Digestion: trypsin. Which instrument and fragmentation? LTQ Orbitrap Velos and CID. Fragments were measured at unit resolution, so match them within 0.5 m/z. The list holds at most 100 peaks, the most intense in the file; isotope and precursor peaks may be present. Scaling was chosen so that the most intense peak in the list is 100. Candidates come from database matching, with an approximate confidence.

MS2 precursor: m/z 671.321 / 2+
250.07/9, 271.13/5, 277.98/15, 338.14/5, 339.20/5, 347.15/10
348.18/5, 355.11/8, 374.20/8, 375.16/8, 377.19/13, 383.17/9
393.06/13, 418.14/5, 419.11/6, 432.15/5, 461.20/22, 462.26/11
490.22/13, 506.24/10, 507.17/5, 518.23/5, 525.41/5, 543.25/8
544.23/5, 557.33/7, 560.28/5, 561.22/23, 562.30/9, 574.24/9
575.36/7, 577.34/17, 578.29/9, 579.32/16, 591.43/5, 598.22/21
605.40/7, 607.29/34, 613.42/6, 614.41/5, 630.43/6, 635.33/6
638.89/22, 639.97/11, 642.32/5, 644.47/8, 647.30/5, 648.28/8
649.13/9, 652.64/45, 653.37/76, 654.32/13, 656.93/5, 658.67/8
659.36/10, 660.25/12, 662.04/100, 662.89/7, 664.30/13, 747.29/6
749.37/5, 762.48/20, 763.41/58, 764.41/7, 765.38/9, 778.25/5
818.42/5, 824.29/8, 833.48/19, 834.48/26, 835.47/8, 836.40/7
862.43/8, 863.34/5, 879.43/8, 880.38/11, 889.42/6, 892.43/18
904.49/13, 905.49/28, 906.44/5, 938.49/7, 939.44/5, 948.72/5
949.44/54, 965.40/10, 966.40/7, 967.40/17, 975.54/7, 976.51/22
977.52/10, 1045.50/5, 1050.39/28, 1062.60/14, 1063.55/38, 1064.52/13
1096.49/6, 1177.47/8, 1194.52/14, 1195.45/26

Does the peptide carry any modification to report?
No, none to report.

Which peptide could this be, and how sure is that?
1. GAYTGEVSAEMVK	0.99

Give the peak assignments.
377.19	y3
506.24	y4
577.34	y5
664.30	y6
763.41	y7
892.43	y8
949.44	y9
1050.39	y10
607.29	y11++
393.06	b4
579.32	b6
765.38	b8
836.40	b9
965.40	b10
1096.49	b11
1195.45	b12
560.28	y5-NH3
647.30	y6-NH3
432.15	b5-H2O
561.22	b6-H2O
660.25	b7-H2O
747.29	b8-H2O
818.42	b9-H2O
1177.47	b12-H2O
662.04	precursor-H2O++
562.30	b6-H2O iso1
764.41	y7 iso1
966.40	b10 iso1

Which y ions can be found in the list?
y3, y4, y5, y6, y7, y8, y9, y10 and y11.